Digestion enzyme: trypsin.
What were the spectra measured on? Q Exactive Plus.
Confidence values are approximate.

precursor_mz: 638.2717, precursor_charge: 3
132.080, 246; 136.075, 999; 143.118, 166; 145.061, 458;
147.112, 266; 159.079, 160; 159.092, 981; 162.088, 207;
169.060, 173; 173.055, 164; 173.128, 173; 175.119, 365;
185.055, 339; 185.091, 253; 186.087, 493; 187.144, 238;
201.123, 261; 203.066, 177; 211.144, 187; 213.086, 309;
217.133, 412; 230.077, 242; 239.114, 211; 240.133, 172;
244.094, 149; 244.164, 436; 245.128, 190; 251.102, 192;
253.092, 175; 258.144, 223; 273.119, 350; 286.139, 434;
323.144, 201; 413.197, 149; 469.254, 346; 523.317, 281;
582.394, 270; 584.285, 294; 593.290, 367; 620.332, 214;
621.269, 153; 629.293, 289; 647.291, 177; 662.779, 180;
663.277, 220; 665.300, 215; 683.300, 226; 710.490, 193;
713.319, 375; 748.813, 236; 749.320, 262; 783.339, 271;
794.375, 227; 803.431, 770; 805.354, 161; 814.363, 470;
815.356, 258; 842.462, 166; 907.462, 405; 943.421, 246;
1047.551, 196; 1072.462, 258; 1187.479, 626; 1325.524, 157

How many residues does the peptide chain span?
The peptide has 16 residues.

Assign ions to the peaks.
- 175.119: y_1 +R
- 469.254: y_3 +FF
- 584.285: y_4 +N(deam)
- 713.319: y_5 +E
- 814.363: y_6 +T
- 943.421: y_7 +E
- 1072.462: y_8 +E
- 1187.479: y_9 +D
- 662.779: y_10(2+) +H
- 748.813: y_12(2+) +AT
- 173.055: b_2 +DG
- 286.139: b_3 +L
- 145.061: a_2
- 258.144: a_3
- 663.277: y_10(2+) iso1
- 749.320: y_12(2+) iso1

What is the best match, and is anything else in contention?
  DGLMATHDEETEN(deam)FFR (0.99)

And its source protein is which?
Phospholipase D alpha 1 (PLDALPHA1, Q38882), residues 285 to 300; it is shared, with other genes numbering 4.